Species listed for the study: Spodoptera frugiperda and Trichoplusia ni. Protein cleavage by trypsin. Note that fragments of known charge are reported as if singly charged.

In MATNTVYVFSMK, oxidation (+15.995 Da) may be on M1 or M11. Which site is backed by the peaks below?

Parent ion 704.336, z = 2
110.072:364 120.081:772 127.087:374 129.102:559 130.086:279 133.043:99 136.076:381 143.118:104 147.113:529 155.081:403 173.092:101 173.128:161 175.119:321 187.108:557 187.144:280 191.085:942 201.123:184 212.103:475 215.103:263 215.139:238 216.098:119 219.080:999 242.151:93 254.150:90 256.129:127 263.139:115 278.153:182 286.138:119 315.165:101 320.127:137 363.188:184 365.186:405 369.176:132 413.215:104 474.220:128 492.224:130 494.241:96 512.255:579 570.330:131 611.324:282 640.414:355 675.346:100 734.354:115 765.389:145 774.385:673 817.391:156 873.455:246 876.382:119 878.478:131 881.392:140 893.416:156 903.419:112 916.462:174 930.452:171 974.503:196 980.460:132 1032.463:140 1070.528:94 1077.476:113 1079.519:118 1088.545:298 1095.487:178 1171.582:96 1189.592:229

Localized to M1: M[Oxidation]ATNTVYVFSMK. Placement on M1 fits b2 at 219.080, y4 at 512.255 and y6 at 774.385; placement on M11 does not.

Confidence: 99%
Annotation: 120.081 imm(F), 129.102 y1-H2O, 130.086 y1-NH3, 136.076 imm(Y), 147.113 y1, 155.081 b2-CH4SO, 173.092 int. AT, 173.128 int. TV-CO, 191.085 a2, 201.123 int. TV, 216.098 int. TN, 219.080 b2, 256.129 b3-CH4SO, 263.139 int. VY, 278.153 y2, 315.165 int. NTV, 320.127 b3, 365.186 y3, 494.241 y4-H2O, 512.255 y4, 611.324 y5, 774.385 y6, 873.455 y7, 974.503 y8, 1070.528 y9-H2O, 1088.545 y9, 1171.582 y10-H2O, 1189.592 y10